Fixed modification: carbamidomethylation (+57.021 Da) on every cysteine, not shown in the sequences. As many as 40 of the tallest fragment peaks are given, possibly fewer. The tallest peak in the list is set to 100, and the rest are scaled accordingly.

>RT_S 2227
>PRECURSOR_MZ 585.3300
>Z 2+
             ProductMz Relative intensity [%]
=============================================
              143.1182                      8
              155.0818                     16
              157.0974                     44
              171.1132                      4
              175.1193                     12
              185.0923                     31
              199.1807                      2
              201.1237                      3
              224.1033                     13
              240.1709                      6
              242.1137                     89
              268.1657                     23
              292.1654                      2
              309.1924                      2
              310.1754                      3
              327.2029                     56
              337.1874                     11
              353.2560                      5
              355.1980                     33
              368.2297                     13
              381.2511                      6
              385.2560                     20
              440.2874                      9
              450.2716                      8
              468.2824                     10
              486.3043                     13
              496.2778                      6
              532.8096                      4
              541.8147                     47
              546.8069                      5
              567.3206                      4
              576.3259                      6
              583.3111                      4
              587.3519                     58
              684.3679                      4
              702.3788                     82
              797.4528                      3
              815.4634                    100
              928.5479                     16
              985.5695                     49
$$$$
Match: SPGLLDTTPIR (prob. 99%)
Modifications: none | Calculated monoisotopic mass: 1168.6452 Da | Error: +0.2 ppm | Matched intensity: 96% | Order taken from the database: P9-I10
Peak annotations: internal GL-CO (143.1182); internal PG (155.0818); a2 (157.0974); internal GL (171.1132); y1 (175.1193); b2 (185.0923); b3-H2O (224.1033); b3 (242.1137); internal PGL (268.1657); a4 (327.2029); b4-H2O (337.1874); b4 (355.1980); y3-NH3 (368.2297); internal PGLL (381.2511); y3 (385.2560); a5 (440.2874); b5-H2O (450.2716); b5 (468.2824); y4 (486.3043); internal PGLLD (496.2778); y10-H2O++ (532.8096); y10++ (541.8147); p-H2O++ (576.3259); b6 (583.3111); y5 (587.3519); y6 (702.3788); y7-H2O (797.4528); y7 (815.4634); y8 (928.5479); y9 (985.5695)

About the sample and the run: Sample conditions: run type: standard. Peptides were fragmented with HCD. Origin: chemical peptide synthesis.